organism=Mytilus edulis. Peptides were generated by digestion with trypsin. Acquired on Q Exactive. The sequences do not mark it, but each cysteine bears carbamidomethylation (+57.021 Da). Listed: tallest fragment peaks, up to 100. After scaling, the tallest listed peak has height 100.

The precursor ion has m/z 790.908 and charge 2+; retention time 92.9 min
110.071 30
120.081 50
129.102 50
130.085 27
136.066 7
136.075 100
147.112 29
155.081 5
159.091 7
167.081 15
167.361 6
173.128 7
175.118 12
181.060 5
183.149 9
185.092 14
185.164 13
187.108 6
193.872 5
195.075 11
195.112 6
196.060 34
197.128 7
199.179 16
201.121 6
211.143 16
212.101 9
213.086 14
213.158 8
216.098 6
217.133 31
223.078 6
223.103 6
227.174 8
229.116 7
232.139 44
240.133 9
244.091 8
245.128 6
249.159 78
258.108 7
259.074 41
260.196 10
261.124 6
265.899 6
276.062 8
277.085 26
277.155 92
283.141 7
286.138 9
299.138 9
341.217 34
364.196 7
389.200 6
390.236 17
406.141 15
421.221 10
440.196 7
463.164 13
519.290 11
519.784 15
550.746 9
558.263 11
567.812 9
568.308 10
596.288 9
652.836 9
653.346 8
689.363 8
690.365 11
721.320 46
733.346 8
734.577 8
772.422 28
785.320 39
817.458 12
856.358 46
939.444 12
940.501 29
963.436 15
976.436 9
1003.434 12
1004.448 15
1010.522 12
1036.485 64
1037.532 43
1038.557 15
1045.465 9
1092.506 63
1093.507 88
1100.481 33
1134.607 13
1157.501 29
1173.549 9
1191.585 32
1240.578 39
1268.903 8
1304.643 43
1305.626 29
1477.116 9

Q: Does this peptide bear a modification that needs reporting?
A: No, none.

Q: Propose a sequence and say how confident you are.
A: YLLVCDKWDQLK (99%)

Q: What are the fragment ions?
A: y1 (147.112) | y2 (260.196) | y5 (689.363) | y6 (817.458) | y8 (1092.506) | y9 (1191.585) | y9^2 (596.288) | y10 (1304.643) | y10^2 (652.836) | b2 (277.155) | b3 (390.236) | y1-18 (129.102) | y1-17 (130.085) | y9-18 (1173.549) | a2 (249.159) | int. KWDQ (558.263) | imm. Y (136.075) | imm. W (159.091)

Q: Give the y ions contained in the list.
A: y1, y2, y5, y6, y8, y9 and y10.